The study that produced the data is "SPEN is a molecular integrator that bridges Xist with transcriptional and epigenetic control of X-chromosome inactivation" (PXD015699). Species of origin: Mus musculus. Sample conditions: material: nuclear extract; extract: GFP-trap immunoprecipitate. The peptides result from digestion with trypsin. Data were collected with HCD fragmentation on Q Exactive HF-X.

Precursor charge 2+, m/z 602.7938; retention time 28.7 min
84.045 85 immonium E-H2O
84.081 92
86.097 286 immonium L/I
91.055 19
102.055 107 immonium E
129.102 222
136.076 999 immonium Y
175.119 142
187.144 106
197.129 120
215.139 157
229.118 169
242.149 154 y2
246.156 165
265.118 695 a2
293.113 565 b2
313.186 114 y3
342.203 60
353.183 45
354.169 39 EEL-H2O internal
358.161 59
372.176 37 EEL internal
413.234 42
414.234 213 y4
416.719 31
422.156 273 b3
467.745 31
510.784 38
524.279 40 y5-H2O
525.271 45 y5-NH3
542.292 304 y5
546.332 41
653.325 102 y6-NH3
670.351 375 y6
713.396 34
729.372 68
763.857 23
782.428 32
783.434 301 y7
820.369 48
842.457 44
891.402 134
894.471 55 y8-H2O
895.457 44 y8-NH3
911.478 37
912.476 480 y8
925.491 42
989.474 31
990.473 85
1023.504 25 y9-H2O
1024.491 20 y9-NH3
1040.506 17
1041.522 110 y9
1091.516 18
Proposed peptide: YEELQQTAGR(+10)
Estimated probability: 99%
Not ruled out: none found
Mods: a heavy SILAC label on R10 | Molecular formula: C44[13C]6H79N11[15N]4O19 | Calculated mass: 1203.5759 Da | Mass error: -2.4 ppm | Share of listed intensity explained: 72% | Cleavages seen: 8 of 9 | Residues the ladder does not order: G9-R10